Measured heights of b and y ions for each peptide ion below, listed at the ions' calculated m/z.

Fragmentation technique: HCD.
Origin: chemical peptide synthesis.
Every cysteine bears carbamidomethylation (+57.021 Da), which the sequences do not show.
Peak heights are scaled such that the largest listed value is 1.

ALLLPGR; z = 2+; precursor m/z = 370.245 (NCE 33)
175.119	0.500 y1
185.128	0.450 b2
232.140	0.030 y2
298.213	0.100 b3
329.193	0.880 y3
442.277	0.520 y4
555.361	1.000 y5
668.445	0.020 y6

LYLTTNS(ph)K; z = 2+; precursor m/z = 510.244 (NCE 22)
147.113	0.020 y1
277.155	0.700 b2
372.170	0.040 y6^2
390.239	0.110 b3
428.154	0.020 y3
453.702	0.050 y7^2
491.286	0.040 b4
529.202	0.090 y4
630.249	0.410 y5
743.333	1.000 y6
906.397	0.160 y7

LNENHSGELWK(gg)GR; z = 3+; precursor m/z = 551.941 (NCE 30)
175.119	0.040 y1
228.134	0.140 b2
232.140	0.280 y2
237.643	0.030 y3^2
330.682	0.190 y4^2
387.224	0.060 y5^2
441.191	0.060 b8^2
474.278	0.520 y3
497.733	0.030 b9^2
592.302	0.120 y9^2
649.323	0.120 y10^2
660.358	0.620 y4
713.845	0.320 y11^2
770.866	1.000 y12^2
773.442	0.160 y5
881.375	0.300 b8
959.506	0.120 y7
994.459	0.180 b9
1046.538	0.140 y8
1180.538	0.030 b10

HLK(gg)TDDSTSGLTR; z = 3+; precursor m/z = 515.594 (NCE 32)
175.119	0.080 y1
251.150	0.150 b2
267.156	0.030 y5^2
276.167	0.090 y2
355.185	0.020 b5^2
389.251	0.100 y3
412.698	0.050 b6^2
446.272	0.550 y4
456.215	0.040 b7^2
493.288	0.040 b3
533.304	1.000 y5
594.336	0.030 b4
634.352	0.340 y6
647.815	0.010 y11^2
704.357	0.010 y12^2
709.363	0.090 b5
721.384	0.160 y7
824.390	0.100 b6
836.411	0.070 y8
911.422	0.060 b7
951.438	0.030 y9
1012.469	0.010 b8
1052.485	0.020 y10

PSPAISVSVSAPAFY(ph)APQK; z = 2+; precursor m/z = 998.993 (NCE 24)
147.113	0.010 y1
185.092	0.020 b2
353.182	0.200 b4
372.224	0.220 y3
443.261	0.130 y4
466.266	0.330 b5
553.298	0.100 b6
652.366	0.190 b7
686.291	0.070 y5
739.398	0.150 b8
833.359	0.060 y6
838.467	0.130 b9
904.396	0.040 y7
906.950	0.700 y17^2
925.499	0.160 b10
950.466	0.100 y18^2
996.536	0.220 b11
1001.449	1.000 y8
1072.486	0.310 y9
1159.518	0.760 y10
1164.626	0.030 b13
1258.587	0.200 y11
1311.694	0.020 b14
1345.619	0.620 y12
1444.687	0.130 y13
1531.719	0.340 y14
1554.724	0.040 b15
1625.761	0.070 b16
1644.803	0.050 y15

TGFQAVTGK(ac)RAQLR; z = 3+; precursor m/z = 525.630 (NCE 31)
159.076	0.060 b2
175.119	0.030 y1
306.145	0.040 b3
434.203	0.020 b4
435.767	0.050 y7^2
486.291	0.180 y8^2
487.299	0.010 y4
505.241	0.010 b5
535.825	0.320 y9^2
571.344	1.000 y10^2
635.373	0.820 y11^2
708.907	0.250 y12^2
737.418	0.250 y13^2